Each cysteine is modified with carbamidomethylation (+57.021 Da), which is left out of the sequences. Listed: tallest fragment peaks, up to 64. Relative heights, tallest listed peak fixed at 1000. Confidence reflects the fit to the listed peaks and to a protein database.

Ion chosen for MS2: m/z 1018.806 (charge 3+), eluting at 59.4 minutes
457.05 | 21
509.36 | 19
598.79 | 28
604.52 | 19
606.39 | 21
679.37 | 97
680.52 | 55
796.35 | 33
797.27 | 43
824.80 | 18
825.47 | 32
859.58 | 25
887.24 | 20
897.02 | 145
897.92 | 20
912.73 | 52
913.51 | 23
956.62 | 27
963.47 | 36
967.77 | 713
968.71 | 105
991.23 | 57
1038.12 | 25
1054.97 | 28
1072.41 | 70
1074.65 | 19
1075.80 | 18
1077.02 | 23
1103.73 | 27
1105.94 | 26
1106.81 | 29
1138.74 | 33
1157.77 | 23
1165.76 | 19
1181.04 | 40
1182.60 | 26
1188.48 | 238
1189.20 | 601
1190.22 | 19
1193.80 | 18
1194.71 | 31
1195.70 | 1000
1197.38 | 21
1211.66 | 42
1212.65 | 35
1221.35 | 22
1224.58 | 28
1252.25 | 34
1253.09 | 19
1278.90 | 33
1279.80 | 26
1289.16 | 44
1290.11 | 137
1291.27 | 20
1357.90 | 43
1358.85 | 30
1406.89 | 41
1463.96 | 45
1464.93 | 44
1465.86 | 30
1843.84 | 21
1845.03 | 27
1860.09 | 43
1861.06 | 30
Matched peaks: 1188.48 [y25^2] | 679.37 [b8] | 1072.41 [b23^2] | 991.23 [y21^2] | 680.52 [b8+i] | 912.73 [y10] | 1463.96 [b16] | 1464.93 [b16+i] | 1357.90 [y29^2] | 1211.66 [y13] | 1406.89 [b15] | 1212.65 [y13+i] | 1278.90 [b14] | 1194.71 [y13-NH3] | 1279.80 [b14+i] | 1221.35 [b27^2] | 457.05 [y10^2] | 1074.65 [b12]
Ranking:
* GLP(ox)GPP(ox)GAP(ox)GPQGFQGPPGEP(ox)GEPGGSGPMGPR - outside chance

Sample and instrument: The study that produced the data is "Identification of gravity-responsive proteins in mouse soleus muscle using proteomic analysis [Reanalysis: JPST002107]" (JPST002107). Organism of origin: Mus musculus. Experimental condition: strain: C57BL/6J; material: soleus muscle; treatment: hypergravity. Proteolytic enzyme: trypsin. The instrument used was LTQ Orbitrap Elite. Expect fragment mass errors of up to 0.5 m/z.